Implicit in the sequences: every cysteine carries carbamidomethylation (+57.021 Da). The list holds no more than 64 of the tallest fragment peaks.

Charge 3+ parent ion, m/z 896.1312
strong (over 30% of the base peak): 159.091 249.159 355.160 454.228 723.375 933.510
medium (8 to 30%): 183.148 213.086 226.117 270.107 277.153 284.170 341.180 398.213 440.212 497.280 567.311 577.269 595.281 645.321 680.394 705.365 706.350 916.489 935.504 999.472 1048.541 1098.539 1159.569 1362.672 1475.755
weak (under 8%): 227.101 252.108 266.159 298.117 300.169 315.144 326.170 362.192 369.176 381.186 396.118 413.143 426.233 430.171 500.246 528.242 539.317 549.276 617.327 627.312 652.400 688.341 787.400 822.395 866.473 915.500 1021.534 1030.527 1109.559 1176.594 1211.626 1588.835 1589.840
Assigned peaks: 284.170 = y2, 398.213 = y3, 497.280 = y4, 723.375 = y6, 362.192 = y6(2+), 933.510 = y8, 1048.541 = y9, 1176.594 = y10, 1362.672 = y11, 1475.755 = y12, 1588.835 = y13, 1021.534 = y17(2+), 277.153 = b2, 645.321 = b6, 999.472 = b9, 1098.539 = b10, 1211.626 = b11, 266.159 = y2-18, 381.186 = y3-17, 705.365 = y6-18, 706.350 = y6-17, 915.500 = y8-18, 916.489 = y8-17, 1030.527 = y9-18, 1159.569 = y10-17, 528.242 = b5-18, 627.312 = b6-18, 249.159 = a2, 617.327 = a6, 213.086 = internal PD, 226.117 = internal PQ, 227.101 = internal PE, 252.108 = internal NH, 270.107 = internal GPD, 300.169 = internal LW, 315.144 = internal WQ, 326.170 = internal DPI, 355.160 = internal PQE, 369.176 = internal GPDV, 430.171 = internal WQD, 440.212 = internal DVPQ, 454.228 = internal VPQE, 567.311 = internal PQEVL, 577.269 = internal PEVNH, 680.394 = internal PQEVLL, 159.091 = immonium W, 1589.840 = y13 isotope
Sequence: YLGPDVPQEVLLWQDPIPEVNHK, confident
Mods: none | Molecular formula: C125H188N30O36 | Monoisotopic mass: 2685.3803 Da | Explained intensity: 85% | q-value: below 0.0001 | From protein: Catalase-peroxidase (katG, A5FD11) | Protein's organism: Flavobacterium johnsoniae

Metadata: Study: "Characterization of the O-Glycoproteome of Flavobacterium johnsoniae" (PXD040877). Sample source (organism): Flavobacterium johnsoniae UW101. The sample: strain: UW101; material: soluble fraction; extract: SDS-PAGE gel bands, trypsin digest. Proteolysis was carried out with trypsin. Measured on Orbitrap Fusion Lumos.